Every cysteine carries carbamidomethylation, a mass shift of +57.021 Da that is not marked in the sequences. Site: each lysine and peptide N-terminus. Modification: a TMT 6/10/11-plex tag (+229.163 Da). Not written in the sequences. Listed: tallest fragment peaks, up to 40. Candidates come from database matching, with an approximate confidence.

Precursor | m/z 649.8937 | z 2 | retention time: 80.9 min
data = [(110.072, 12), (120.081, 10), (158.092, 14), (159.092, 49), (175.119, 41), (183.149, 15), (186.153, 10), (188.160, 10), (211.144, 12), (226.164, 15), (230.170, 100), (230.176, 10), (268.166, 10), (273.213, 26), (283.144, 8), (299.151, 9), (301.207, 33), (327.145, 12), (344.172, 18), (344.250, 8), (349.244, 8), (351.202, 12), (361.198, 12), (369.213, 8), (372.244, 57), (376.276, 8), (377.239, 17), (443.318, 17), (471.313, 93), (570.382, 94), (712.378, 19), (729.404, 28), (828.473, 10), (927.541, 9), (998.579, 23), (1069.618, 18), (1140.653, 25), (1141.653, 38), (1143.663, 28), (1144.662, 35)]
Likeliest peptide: AAVVPLGTWR (0.99)
Formula: C58[13C]4H100N15[15N]O14; Calculated monoisotopic mass: 1297.7709 Da; Precursor mass error: +1.5 ppm; Matched intensity: 71%; Bonds covered: 6 of 9; Protein's organism: Homo sapiens; Residues the ladder does not order: P5-T8
Marked peaks: [(175.119, "y1"), (361.198, "y2"), (729.404, "y6"), (828.473, "y7"), (927.541, "y8"), (998.579, "y9"), (301.207, "b1"), (372.244, "b2"), (471.313, "b3"), (570.382, "b4"), (158.092, "y1-17"), (344.172, "y2-17"), (712.378, "y6-17"), (273.213, "a1"), (344.250, "a2"), (443.318, "a3"), (183.149, "internal-PL-28"), (211.144, "internal-PL"), (268.166, "internal-PLG"), (369.213, "internal-PLGT"), (159.092, "W immonium"), (230.170, "intact tag")]

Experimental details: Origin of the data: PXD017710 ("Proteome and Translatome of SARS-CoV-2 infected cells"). Source organism: Homo sapiens. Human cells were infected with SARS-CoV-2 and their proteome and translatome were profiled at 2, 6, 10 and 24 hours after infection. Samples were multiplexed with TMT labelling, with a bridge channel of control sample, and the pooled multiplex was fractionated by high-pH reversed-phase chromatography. The sample: run type: fraction series; material: cells; fraction: 8. Cleavage enzyme: trypsin. Spectra were recorded on Q Exactive HF using HCD fragmentation.